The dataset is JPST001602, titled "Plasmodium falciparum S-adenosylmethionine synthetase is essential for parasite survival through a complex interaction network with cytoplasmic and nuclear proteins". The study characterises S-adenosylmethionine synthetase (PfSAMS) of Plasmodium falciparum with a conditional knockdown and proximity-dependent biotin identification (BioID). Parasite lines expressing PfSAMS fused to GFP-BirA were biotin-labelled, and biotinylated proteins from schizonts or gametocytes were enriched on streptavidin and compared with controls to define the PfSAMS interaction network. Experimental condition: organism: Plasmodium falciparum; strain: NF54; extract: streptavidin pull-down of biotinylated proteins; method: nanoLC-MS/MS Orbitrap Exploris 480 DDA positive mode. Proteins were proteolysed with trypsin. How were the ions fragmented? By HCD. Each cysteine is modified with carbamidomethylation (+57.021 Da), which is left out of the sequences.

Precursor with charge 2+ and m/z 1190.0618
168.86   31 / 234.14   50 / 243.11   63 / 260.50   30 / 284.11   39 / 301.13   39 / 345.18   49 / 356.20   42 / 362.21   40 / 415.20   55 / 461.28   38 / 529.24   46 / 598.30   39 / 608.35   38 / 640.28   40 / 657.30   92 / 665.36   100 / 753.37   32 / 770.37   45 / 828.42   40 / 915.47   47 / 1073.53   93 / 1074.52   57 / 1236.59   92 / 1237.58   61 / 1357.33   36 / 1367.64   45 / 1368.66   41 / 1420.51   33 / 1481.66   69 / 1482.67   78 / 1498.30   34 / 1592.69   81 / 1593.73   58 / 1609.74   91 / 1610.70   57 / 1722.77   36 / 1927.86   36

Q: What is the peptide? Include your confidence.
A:
- DLWNQIQNMYSASYGFVQSK (prob. 99%)

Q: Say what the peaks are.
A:
- y2, 234.14
- int NQ, 243.11
- int WN, 301.13
- y3-NH3, 345.18
- y3, 362.21
- b3, 415.20
- y4, 461.28
- b4, 529.24
- y5, 608.35
- b5-NH3, 640.28
- b5, 657.30
- y6, 665.36
- b6-NH3, 753.37
- b6, 770.37
- y7, 828.42
- y8, 915.47
- y10, 1073.53
- y11, 1236.59
- y12, 1367.64
- y13, 1481.66
- y13 13C, 1482.67
- y14-NH3, 1592.69
- y14, 1609.74